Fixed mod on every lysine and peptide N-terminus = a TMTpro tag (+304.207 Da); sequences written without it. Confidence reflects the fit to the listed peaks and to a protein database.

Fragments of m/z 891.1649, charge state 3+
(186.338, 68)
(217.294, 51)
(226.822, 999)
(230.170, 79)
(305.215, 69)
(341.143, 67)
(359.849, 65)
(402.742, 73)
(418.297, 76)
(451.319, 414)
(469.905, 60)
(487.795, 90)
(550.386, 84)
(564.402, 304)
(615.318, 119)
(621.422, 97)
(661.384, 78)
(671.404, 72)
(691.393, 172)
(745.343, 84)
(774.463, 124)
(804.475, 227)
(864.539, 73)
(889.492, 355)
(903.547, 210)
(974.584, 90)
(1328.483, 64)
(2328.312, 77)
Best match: DASLLVAAQDDYLQNSVLK
Estimated probability: 0.90
Molecular formula: C106[13C]14H197N25[15N]4O38
Calculated mass: 2670.4725 Da
Error: +0.1 ppm
Explained intensity: 38%
Bonds covered: 7 of 18
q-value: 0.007
Protein: Adventurous gliding motility protein U (Bd2374, Q6MKL4)
Protein positions: 446-464
Neutral mass: 2670.473 Da
Peak identities: 305.215 -> whole tag, 451.319 -> y1, 487.795 -> y6-H2O++, 564.402 -> y2, 691.393 -> b4, 804.475 -> b5, 864.539 -> y5, 903.547 -> b6, 974.584 -> b7

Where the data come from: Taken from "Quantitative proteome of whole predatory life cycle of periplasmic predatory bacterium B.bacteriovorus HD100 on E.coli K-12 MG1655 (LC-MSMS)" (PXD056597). Sample: Bdellovibrio bacteriovorus HD100. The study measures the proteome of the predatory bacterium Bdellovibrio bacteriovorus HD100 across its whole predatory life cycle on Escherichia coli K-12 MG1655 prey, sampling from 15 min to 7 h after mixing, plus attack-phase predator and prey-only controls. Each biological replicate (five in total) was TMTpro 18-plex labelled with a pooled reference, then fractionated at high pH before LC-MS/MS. Recorded for this sample: strain: HD100 and K-12 MG1655; material: cell pellet; genotype: wild type; medium: Ca/HEPES buffer. Proteins were cut into peptides with trypsin. These spectra were measured on Orbitrap Fusion Lumos.